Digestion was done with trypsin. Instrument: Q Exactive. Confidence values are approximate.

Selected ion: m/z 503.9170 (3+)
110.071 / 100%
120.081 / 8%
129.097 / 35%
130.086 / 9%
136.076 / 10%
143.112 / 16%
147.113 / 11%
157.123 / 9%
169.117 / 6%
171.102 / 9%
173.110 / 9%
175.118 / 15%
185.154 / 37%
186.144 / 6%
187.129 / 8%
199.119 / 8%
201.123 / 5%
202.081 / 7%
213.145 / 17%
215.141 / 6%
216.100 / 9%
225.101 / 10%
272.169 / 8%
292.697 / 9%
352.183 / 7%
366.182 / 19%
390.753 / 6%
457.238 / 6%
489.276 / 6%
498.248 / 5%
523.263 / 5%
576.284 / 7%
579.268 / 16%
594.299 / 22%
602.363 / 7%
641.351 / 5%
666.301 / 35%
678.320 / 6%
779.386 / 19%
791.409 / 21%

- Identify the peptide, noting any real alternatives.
  HSNIAAHISPC[Carbamidomethyl]FR
Certainty: high

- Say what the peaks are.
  [(110.071, "imm(H)"), (120.081, "imm(F)"), (175.118, "y1"), (201.123, "internal IS"), (202.081, "internal SN"), (366.182, "b7++"), (457.238, "b9-H2O++"), (523.263, "b5"), (576.284, "b6-H2O"), (579.268, "y4"), (594.299, "b6"), (666.301, "y5"), (779.386, "y6")]

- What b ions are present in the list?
  b5, b6 and b7.